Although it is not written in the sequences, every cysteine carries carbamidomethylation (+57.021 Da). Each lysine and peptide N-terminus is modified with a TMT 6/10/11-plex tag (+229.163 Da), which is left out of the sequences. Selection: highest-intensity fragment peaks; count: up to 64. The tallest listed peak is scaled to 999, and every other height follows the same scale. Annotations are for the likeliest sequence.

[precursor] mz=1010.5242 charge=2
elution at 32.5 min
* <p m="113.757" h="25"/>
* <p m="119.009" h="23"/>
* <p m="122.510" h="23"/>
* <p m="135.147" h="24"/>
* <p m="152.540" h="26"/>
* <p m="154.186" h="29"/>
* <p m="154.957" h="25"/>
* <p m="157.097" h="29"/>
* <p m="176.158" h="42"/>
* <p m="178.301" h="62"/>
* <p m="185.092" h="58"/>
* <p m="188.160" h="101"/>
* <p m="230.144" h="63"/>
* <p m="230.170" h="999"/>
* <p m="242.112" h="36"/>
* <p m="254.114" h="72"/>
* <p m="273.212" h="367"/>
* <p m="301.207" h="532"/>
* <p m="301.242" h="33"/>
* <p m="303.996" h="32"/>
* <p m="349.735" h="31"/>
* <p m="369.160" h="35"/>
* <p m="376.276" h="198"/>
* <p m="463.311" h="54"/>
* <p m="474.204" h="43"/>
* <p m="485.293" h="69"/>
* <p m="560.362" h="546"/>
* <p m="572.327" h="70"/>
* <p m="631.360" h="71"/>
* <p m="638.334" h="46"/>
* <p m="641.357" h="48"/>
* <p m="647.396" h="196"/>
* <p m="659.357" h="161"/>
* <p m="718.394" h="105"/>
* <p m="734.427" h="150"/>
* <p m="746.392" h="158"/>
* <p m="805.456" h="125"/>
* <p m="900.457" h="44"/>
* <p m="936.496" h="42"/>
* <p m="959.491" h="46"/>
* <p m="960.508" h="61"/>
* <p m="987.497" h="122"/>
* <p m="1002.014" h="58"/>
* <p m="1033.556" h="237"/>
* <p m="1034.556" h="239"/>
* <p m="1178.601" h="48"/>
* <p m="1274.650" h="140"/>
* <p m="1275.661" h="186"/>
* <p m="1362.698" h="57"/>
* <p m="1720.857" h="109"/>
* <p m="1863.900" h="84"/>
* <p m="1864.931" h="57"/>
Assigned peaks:
  230.170 whole tag
  560.362 y3+
  301.207 b1+
  273.212 a1+
  1034.556 y8+ isotope
  1033.556 y8+
  376.276 y1+
  647.396 y4+
  1275.661 y11+ isotope
  659.357 b5+
  746.392 b6+
  734.427 y5+
  1274.650 y11+
  805.456 y6+
  987.497 b9+
  718.394 a6+
  631.360 a5+
  572.327 b4+
  485.293 b3+
  185.092 PS internal
  1002.014 parent-NH3++
  463.311 y2+
  641.357 b5-H2O+
  900.457 b8+
  474.204 PMASS internal
  936.496 y7+
  242.112 SPG internal
  157.097 PS-CO internal
Suggested sequence: APSSSSPGSPMASSPSK - 99%
Elemental formula: C79[13C]8H144N20[15N]2O30S | Precursor error: -0.5 ppm | Backbone bonds with an ion: 14 of 16 | Protein match: Golgi-specific brefeldin A-resistance guanine nucleotide exchange factor 1 (Gbf1, Q6DFZ1) | Location: 1778-1794 | Order not fixed by the main ion series: P2-S3, P7-G8

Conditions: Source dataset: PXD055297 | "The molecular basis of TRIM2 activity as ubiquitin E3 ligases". The study's record names Homo sapiens and Mus musculus. The sample: method: TMT isobaric labelling, high pH reversed-phase fractionation, nanoLC-MS/MS DDA; fraction: fraction 11. The peptides come from proteins digested with trypsin. Note that fragmentation was by HCD.